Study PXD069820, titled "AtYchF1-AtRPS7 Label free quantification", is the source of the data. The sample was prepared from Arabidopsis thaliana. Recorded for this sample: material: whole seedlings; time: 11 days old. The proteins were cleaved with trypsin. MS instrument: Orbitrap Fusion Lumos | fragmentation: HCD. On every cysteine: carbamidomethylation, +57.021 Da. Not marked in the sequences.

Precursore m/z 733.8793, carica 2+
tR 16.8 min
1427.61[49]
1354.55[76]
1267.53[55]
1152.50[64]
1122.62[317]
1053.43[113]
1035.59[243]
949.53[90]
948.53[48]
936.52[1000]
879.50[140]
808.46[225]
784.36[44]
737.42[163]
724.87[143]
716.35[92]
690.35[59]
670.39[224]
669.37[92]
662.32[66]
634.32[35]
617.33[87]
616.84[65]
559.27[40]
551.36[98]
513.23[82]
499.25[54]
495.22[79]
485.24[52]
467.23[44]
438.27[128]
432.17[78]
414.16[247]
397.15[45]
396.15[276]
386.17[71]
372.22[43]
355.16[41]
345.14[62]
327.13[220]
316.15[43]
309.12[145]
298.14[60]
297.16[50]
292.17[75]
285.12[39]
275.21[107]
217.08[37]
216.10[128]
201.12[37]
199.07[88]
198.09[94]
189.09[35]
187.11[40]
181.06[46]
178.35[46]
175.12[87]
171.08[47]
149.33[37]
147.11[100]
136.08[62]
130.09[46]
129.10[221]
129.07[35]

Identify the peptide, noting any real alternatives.
  ESQSVGAAGELYKK 0.99

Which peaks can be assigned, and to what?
[(936.52, "y9"), (1122.62, "y11"), (414.16, "b4-18"), (1035.59, "y10"), (808.46, "y7"), (129.10, "y1-18"), (327.13, "b3-18"), (737.42, "y6"), (724.87, "precursor-18^2"), (879.50, "y8"), (438.27, "y3"), (216.10, "internal SQ"), (275.21, "y2"), (147.11, "y1"), (551.36, "y4"), (198.09, "internal SQ-18"), (199.07, "b2-18"), (617.33, "y12-17^2"), (513.23, "b5-18"), (432.17, "b4"), (292.17, "internal YK"), (616.84, "y12-18^2"), (136.08, "imm(Y)"), (345.14, "b3"), (130.09, "y1-17"), (187.11, "internal SV"), (217.08, "b2"), (189.09, "a2"), (129.07, "internal GA")]

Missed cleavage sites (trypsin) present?
The count is 1, after K13.

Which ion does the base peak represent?
That's y9 at m/z 936.52, in other words the last 9 residues (GAAGELYKK), charge 1+.

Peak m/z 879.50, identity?
m/z 879.50 is identified as y8, representing the last 8 residues (AAGELYKK), charge 1+.

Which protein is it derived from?
EMBRYO DEFECTIVE 3147 (EMB3147, Q8RU07), residues 107 to 120.